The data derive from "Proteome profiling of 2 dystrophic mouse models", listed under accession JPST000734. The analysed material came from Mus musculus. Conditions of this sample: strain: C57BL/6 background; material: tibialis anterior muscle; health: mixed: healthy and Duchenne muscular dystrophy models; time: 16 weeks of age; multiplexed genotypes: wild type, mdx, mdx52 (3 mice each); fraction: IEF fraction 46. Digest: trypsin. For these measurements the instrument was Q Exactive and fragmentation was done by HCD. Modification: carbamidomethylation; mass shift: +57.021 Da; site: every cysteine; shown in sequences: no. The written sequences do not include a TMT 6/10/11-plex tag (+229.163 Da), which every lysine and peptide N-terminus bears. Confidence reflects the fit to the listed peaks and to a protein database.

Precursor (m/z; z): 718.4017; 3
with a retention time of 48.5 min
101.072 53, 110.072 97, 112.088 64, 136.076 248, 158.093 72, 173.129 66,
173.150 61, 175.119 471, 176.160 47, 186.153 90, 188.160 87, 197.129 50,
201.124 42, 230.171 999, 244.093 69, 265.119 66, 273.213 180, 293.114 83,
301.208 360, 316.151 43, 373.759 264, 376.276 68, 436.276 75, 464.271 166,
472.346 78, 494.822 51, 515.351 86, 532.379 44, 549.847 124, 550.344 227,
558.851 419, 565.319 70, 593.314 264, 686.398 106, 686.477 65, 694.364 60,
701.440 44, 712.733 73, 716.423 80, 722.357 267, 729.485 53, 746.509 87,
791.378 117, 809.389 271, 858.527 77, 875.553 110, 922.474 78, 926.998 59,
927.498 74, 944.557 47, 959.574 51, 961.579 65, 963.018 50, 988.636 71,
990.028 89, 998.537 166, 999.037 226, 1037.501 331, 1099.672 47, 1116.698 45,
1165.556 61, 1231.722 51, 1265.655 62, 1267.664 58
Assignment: AYEESLDQLETLKR 99%
PTMs: only the fixed ones
Calculated mass: 2152.1781 Da
Matched intensity: 77%
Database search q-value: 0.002
Neutral mass: 2152.183 Da
Specificity: one end was not made by the enzyme
Residues the ladder does not order: T11-L12
Labelled peaks:
230.171 → intact tag
175.119 → y1
558.851 → y7(2+)
301.208 → b1
1037.501 → b7
809.389 → b5
722.357 → b4
593.314 → b3
373.759 → y4(2+)
136.076 → immonium Y
273.213 → a1
464.271 → b2
549.847 → y7-H2O(2+)
791.378 → b5-H2O
875.553 → y5
746.509 → y4
515.351 → y2-NH3
293.114 → internal YE
716.423 → y10(2+)
922.474 → b6
858.527 → y5-NH3
436.276 → a2
927.498 → y13(2+)+i
158.093 → y1-NH3
988.636 → y6
565.319 → a3
244.093 → internal DQ
173.129 → internal SL-CO
265.119 → internal YE-CO
112.088 → immonium R-NH3
1165.556 → b8
694.364 → a4
926.998 → y13(2+)
101.072 → immonium Q
729.485 → y4-NH3
494.822 → y6(2+)
1231.722 → y8
1099.672 → y7-NH3
1116.698 → y7
532.379 → y2
701.440 → internal ETLK
316.151 → internal SLD
201.124 → internal SL